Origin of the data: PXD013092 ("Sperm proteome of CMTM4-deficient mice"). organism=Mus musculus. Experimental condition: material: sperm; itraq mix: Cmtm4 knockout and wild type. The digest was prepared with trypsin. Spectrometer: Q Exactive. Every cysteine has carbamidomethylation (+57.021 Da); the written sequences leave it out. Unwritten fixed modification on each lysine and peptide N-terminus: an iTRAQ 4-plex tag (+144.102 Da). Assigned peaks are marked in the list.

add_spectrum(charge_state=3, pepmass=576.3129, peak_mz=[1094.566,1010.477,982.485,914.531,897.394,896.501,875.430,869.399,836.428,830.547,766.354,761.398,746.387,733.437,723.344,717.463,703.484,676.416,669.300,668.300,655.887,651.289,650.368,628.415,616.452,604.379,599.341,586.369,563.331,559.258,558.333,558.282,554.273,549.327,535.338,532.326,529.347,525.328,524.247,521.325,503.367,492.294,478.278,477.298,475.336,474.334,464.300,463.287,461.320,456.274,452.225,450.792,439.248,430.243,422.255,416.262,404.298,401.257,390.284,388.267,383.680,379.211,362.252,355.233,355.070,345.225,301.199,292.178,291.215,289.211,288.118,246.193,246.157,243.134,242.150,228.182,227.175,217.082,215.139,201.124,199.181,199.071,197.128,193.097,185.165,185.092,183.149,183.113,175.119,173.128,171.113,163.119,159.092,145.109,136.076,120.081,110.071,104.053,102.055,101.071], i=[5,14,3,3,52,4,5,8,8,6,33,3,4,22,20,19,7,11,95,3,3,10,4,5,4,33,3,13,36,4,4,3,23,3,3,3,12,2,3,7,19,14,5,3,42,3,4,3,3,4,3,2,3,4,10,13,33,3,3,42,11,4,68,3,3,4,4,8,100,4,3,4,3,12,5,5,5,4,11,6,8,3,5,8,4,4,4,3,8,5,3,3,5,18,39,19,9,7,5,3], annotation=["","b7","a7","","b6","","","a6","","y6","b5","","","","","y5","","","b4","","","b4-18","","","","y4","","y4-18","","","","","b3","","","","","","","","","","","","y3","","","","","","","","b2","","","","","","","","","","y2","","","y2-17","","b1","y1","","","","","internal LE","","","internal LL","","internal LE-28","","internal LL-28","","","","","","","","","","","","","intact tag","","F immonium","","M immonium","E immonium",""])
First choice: FFDDPMLLELAK 0.99
Molecular formula: C76[13C]6H127N15[15N]2O21S
Error: -5.0 ppm
Explained intensity: 54%
Bonds covered: 11 of 11
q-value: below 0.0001
Protein: 116 kDa U5 small nuclear ribonucleoprotein component (Eftud2, O08810)
Neutral mass: 1725.917 Da
Order not shown by the fragments: none